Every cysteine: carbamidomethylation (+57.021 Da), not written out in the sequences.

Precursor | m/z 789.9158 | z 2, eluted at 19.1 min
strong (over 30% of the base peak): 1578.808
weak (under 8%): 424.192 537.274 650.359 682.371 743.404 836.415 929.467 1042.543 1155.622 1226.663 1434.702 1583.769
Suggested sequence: SGAHALIGEPTEGALR - very likely, 90%
Modified residues: none | Error: +0.6 ppm | Share of listed intensity explained: 97% | Bond coverage: 6 of 15 | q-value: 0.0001 | Protein: Calcium-transporting ATPase (PDIGIT_LOCUS15074, A0A9W4UU39) | Location: 426-441 | Protein's organism: Periconia digitata | Neutral mass: 1577.817 Da | Stretches of unproven order: S1-A3, G8-E9, P10-R16
Fragment matches:
mz,ion
743.404,y7
929.467,y9
1042.543,y10
1155.622,y11
1226.663,y12
682.371,y13++
424.192,b5
537.274,b6
650.359,b7
836.415,b9
1578.808,parent

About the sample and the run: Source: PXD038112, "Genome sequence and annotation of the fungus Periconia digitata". The material is from Periconia digitata. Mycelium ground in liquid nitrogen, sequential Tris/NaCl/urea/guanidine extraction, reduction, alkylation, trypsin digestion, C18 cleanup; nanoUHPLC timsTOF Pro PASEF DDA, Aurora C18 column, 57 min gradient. Conditions of this sample: strain: Y3 (CNCM I-4278); material: mycelium. Digest: trypsin. Spectrometer: timsTOF Pro.